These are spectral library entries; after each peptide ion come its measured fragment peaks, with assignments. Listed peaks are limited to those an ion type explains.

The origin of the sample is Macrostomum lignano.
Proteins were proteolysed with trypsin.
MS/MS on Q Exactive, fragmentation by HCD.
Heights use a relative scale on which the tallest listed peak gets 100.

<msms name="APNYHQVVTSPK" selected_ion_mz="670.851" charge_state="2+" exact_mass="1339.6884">
<Mz>110.072 129.102 130.086 136.076 141.102 147.113 157.098 169.097 185.092 212.103 226.155 228.134 244.166 265.129 266.113 266.125 283.140 301.130 331.198 356.164 375.167 418.207 432.245 446.203 448.253 496.749 512.226 529.787 531.312 555.263 583.261 586.807 626.820 627.320 630.383 635.332 640.283 662.342 711.320 758.442 810.388 895.503 909.452 1058.566 1079.523 1172.603</Mz>
<i>20 41 11 8 23 20 4 18 4 23 30 3 100 10 10 8 12 8 22 5 14 12 9 7 13 4 5 7 9 3 9 8 5 7 10 29 5 4 7 19 7 17 8 5 4 5</i>
<ann>"imm(H)" "y1-H2O" "y1-NH3" "imm(Y)" "a2" "y1" "int(SP-CO)" "b2" "int(SP)" "int(PN)" "y2-H2O" "int(QV)" "y2" "b3-H2O" "b3-NH3" "int(HQ)" "b3" "int(YH)" "y3" "b6 2+" "int(PNY)" "a4" "y4" "b4" "y8 2+" "b9-H2O 2+" "int(PNYH)" "y9 2+" "y5" "a5" "b5" "y10 2+" "y11-NH3 2+" "y11-NH3 2+ isotope" "y6" "y11 2+" "int(PNYHQ)" "p-NH3 2+" "b6" "y7" "b7" "y8" "b8" "y9" "b10-H2O" "y10"</ann>
</msms>
How sure: confident